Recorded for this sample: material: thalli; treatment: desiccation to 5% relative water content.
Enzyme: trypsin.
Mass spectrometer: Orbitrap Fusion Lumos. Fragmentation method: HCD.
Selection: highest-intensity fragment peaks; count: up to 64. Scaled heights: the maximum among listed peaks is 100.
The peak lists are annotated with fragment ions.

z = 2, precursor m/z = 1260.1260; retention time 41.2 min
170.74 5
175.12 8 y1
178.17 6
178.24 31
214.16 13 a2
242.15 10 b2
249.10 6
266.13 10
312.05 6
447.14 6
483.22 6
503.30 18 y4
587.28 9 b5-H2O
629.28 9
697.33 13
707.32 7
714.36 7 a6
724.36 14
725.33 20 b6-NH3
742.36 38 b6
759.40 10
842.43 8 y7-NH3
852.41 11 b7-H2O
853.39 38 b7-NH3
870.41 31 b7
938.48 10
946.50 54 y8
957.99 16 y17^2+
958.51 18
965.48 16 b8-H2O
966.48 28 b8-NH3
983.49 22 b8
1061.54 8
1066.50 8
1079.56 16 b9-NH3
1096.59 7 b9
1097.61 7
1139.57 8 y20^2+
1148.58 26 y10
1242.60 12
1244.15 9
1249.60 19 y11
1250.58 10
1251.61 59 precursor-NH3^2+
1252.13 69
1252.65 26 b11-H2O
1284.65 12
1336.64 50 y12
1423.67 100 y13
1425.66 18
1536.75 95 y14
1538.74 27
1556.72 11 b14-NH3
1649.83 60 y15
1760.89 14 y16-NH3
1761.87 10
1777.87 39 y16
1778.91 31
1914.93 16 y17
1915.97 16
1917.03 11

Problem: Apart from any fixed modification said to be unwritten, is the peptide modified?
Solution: No, none.

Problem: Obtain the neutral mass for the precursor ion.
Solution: By the relation M = (m/z − 1.00728) × 2, M is 2518.237 Da.

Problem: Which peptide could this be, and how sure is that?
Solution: {"QIFSEHQILSSTSDSNLESQLR": "almost certain, 99%"}

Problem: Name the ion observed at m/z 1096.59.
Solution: You are looking at b9 at m/z 1096.59, which corresponds to the first 9 residues (QIFSEHQIL), charge 1+.

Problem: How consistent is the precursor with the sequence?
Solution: m/z calculated: 1260.1223. Resulting error: +3.0 ppm.